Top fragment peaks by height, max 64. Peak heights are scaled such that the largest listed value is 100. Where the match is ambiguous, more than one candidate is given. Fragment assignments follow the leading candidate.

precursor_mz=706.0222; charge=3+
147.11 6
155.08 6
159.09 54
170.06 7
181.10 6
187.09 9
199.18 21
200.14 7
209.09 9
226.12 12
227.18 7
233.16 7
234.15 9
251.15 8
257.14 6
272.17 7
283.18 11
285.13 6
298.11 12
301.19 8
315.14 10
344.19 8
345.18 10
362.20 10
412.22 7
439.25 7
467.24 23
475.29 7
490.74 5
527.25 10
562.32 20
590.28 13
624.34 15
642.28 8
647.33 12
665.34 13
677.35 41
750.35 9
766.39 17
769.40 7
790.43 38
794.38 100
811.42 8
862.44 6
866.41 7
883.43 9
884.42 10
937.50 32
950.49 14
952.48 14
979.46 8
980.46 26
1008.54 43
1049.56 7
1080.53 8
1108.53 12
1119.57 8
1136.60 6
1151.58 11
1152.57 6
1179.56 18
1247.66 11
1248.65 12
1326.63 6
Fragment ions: 147.11: y1, 159.09: Imm-W, 234.15: y2, 344.19: y3-H2O, 345.18: y3-NH3, 362.20: y3, 439.25: a3, 467.24: b3, 475.29: y4, 490.74: b7++, 562.32: y5, 590.28: b9++, 647.33: b5-H2O, 665.34: b5, 677.35: y6, 766.39: a6, 790.43: y7, 794.38: b6, 937.50: y8, 980.46: b7, 1008.54: y9, 1080.53: a8, 1108.53: b8, 1119.57: y10-NH3, 1136.60: y10, 1179.56: b9, 1326.63: b10
Ranking: {"RFYPTEWQAFIDSLQSK": "firm"}
PTMs: none
Molecular formula: C99H142N24O28
Calculated mass: 2115.0425 Da
Matched intensity: 62%
Backbone bonds with an ion: 13 of 16
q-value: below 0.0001
From protein: Nucleolar protein 16 (Nop16, Q9CPT5)
Observed mass: 2115.045 Da
Residues the ladder does not order: R1-Y3, P4-T5

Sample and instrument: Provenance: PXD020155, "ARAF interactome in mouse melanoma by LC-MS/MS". Derived from Mus musculus. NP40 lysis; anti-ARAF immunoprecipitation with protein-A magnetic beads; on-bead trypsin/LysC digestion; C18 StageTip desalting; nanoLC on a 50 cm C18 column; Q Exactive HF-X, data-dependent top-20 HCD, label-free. Protein digestion was performed with trypsin. Fragmentation by HCD; spectra measured on Q Exactive HF-X.